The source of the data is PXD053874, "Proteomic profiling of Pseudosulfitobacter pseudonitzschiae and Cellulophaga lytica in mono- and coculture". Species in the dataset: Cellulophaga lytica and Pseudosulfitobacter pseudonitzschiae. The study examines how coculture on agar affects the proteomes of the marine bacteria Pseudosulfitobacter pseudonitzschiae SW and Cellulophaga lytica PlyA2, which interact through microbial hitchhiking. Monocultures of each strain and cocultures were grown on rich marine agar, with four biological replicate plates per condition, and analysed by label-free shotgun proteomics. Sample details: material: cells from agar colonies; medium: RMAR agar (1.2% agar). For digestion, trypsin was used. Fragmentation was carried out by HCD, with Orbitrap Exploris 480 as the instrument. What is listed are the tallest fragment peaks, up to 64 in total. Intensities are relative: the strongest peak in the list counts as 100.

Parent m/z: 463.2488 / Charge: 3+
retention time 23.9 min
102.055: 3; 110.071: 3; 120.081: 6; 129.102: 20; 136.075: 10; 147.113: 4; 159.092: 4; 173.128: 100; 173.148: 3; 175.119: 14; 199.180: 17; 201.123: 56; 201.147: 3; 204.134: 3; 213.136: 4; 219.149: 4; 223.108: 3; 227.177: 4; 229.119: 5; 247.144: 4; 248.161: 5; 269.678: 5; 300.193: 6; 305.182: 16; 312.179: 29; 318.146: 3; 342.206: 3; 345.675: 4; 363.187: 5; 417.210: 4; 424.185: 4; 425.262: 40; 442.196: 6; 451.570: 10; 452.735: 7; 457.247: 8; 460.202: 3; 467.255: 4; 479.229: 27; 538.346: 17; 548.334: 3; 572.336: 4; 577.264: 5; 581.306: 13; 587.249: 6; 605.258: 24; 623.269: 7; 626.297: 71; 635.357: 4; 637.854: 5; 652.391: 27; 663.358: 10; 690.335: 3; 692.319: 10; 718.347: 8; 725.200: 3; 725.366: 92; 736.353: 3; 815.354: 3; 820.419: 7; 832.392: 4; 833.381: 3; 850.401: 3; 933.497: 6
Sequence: EDKSYINLLHR [99%]
Molecular formula: C61H98N18O19
Theoretical neutral mass: 1386.7256 Da
Precursor mass error: -0.7 ppm
Matched intensity: 28%
Cleavages seen: 8 of 10
Protein match: Putative membrane protein (Celly_1321, F0RHA7)
Location: 41-51
Taxon: Cellulophaga lytica
Measured neutral mass: 1386.725 Da
Ions assigned: 175.119: y1; 312.179: y2; 425.262: y3; 213.136: y3 2+; 538.346: y4; 269.678: y4 2+; 652.391: y5; 572.336: y9 2+; 460.202: b4; 623.269: b5; 736.353: b6; 850.401: b7; 635.357: y5-NH3; 442.196: b4-H2O; 605.258: b5-H2O; 718.347: b6-H2O; 832.392: b7-H2O; 102.055: a1; 457.247: p-H2O 3+; 110.071: immonium H; 136.075: immonium Y